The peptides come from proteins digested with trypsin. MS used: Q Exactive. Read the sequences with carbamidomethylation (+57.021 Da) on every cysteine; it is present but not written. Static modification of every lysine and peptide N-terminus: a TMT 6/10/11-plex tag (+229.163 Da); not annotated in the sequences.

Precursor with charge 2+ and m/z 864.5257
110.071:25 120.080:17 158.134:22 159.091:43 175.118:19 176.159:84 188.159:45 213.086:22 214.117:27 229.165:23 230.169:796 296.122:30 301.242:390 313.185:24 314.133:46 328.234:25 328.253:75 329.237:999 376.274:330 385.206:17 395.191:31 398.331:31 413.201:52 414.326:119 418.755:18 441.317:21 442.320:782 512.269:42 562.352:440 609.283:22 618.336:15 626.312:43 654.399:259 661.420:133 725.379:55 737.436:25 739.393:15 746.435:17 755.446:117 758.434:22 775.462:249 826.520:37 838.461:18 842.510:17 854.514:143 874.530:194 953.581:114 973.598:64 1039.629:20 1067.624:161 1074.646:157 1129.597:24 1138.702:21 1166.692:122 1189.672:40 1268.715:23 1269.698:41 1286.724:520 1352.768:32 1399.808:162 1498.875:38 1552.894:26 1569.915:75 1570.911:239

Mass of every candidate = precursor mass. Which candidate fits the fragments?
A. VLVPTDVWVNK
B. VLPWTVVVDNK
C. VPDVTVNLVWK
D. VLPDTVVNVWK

The peptide is VLPDTVVNVWK (D).

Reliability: almost certain
Explained peaks: {"159.091": "imm. W", "213.086": "PD internal", "214.117": "VN internal", "230.169": "cleaved tag", "296.122": "PDT-H2O internal", "301.242": "a1", "313.185": "VVN internal", "314.133": "PDT internal", "329.237": "b1", "376.274": "y1", "413.201": "PDTV internal", "414.326": "a2", "442.320": "b2", "512.269": "PDTVV internal", "562.352": "y2", "626.312": "PDTVVN internal", "654.399": "b4", "661.420": "y3", "737.436": "b5-H2O", "755.446": "b5", "758.434": "y4-NH3", "775.462": "y4", "826.520": "a6", "854.514": "b6", "874.530": "y5", "953.581": "b7", "973.598": "y6", "1039.629": "a8", "1067.624": "b8", "1074.646": "y7", "1138.702": "a9", "1166.692": "b9", "1189.672": "y8", "1268.715": "y9-H2O", "1269.698": "y9-NH3", "1286.724": "y9", "1352.768": "b10", "1399.808": "y10"}